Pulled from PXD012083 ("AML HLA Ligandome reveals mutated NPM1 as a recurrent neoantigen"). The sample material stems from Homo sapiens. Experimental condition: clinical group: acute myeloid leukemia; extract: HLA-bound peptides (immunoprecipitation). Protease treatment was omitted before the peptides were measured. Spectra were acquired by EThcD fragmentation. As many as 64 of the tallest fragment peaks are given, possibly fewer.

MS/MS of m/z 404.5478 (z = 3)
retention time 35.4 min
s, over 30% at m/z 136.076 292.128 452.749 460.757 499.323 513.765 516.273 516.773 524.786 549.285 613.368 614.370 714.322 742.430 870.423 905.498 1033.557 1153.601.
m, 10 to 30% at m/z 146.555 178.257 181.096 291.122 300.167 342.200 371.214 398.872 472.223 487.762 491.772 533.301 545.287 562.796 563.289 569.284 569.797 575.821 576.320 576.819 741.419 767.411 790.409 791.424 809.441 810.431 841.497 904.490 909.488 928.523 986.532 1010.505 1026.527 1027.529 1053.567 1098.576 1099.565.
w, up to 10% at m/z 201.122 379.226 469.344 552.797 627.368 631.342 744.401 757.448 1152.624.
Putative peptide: YQYQNRRAL
Confidence: 0.99
Mods: none
Cleavages seen: 8 of 8
Taxon: Homo sapiens
Labelled peaks: [(136.076, "imm(Y)"), (181.096, "c1"), (292.128, "b2"), (371.214, "z6^2+"), (379.226, "y6^2+"), (398.872, "parent-NH3^3+"), (452.749, "z7^2+"), (460.757, "y7^2+"), (472.223, "c3"), (499.323, "z4"), (513.765, "c7^2+"), (516.273, "y8-NH3^2+"), (516.773, "z8^2+"), (524.786, "y8^2+"), (549.285, "c8^2+"), (613.368, "z5"), (614.370, "z5+H"), (714.322, "c5"), (741.419, "z6"), (742.430, "z6+H"), (757.448, "y6"), (870.423, "c6"), (904.490, "z7"), (905.498, "z7+H"), (1026.527, "c7"), (1027.529, "c7 iso1"), (1033.557, "z8+H")]